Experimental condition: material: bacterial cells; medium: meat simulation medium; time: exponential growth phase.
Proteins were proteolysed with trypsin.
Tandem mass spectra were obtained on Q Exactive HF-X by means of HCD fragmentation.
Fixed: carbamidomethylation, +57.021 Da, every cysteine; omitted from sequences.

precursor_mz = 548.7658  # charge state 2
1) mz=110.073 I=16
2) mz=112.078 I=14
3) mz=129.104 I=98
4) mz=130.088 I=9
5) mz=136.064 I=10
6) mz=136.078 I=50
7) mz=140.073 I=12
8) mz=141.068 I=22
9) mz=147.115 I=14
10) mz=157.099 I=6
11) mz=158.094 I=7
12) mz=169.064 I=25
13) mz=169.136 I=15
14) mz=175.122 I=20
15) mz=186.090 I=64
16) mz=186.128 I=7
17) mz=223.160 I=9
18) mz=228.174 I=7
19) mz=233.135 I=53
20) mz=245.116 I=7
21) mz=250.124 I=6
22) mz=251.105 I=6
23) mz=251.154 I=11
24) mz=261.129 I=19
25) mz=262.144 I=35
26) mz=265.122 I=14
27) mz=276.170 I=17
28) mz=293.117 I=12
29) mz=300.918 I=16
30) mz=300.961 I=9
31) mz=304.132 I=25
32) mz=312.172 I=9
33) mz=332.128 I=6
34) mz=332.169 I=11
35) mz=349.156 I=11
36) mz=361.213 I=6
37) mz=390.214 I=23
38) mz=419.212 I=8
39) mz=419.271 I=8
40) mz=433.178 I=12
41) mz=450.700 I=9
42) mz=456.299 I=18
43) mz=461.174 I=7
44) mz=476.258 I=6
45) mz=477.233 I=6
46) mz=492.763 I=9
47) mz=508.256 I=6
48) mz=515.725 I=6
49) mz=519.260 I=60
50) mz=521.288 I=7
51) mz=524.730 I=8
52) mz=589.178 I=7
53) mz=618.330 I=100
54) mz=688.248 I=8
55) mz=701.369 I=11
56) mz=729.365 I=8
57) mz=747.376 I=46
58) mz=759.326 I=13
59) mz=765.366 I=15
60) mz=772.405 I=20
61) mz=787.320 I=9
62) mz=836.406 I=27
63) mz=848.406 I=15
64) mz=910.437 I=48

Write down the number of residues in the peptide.
Residue count: 10.

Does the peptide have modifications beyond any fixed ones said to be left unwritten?
Affirmative: oxidation on M1 and oxidation on M4.

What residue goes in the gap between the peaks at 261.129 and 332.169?
The interval measures 71.040 and matches alanine (A), residue mass 71.037.

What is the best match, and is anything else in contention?
M[+15.9949]IAM[+15.9949]VEGSAR (prob. 0.90)

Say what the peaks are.
y1-NH3 158.09 | y1 175.12 | a2 233.14 | b2 261.13 | b3 332.17 | y4 390.21 | y5 519.26 | y6 618.33 | y7-CH4SO 701.37 | y7 765.37 | y8-CH4SO 772.41 | y8 836.41

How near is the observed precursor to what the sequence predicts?
The calculated m/z equals 548.7599; accordingly, the error equals +10.7 ppm.

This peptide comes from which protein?
Potassium-transporting ATPase ATP-binding subunit (kdpB, A0AAW9JS80, Carnobacterium maltaromaticum), residues 200 to 209; the same sequence is also encoded elsewhere (other genes: 1).

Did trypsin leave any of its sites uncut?
Zero missed sites.

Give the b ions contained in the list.
b2 and b3.